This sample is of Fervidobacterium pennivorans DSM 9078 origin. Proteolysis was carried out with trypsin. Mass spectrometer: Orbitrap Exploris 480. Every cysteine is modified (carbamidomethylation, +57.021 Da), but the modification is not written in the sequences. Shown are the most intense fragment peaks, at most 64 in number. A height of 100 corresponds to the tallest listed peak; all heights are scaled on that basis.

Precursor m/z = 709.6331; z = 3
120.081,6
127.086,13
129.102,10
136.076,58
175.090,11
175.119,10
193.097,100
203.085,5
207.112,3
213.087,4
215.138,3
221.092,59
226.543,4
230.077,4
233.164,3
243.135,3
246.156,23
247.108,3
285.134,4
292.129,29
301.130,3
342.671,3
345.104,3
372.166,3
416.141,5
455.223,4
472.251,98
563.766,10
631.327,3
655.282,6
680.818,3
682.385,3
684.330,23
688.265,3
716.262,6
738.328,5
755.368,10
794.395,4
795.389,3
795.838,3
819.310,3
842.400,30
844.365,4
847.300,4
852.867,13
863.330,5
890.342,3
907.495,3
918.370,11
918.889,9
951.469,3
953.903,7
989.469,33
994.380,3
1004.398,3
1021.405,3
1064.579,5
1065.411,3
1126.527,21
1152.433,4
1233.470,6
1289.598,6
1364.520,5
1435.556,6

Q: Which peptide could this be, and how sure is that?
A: GYAMNDDAYHFSAPDPEAR, secure

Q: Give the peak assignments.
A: 120.081 = imm. F, 136.076 = imm. Y, 175.090 = internal AM-CO, 175.119 = y1+, 193.097 = a2+, 203.085 = internal AM, 213.087 = internal PD, 221.092 = b2+, 230.077 = internal ND, 246.156 = y2+, 285.134 = y5-H2O++, 292.129 = b3+, 301.130 = internal YH, 342.671 = y6++, 345.104 = internal NDD, 372.166 = internal AYH, 416.141 = internal NDDA, 455.223 = y4-NH3+, 472.251 = y4+, 563.766 = y10++, 680.818 = y12++, 684.330 = y6+, 738.328 = y13++, 755.368 = y7+, 795.838 = y14++, 842.400 = y8+, 852.867 = y15++, 953.903 = y17++, 989.469 = y9+, 1126.527 = y10+, 1289.598 = y11+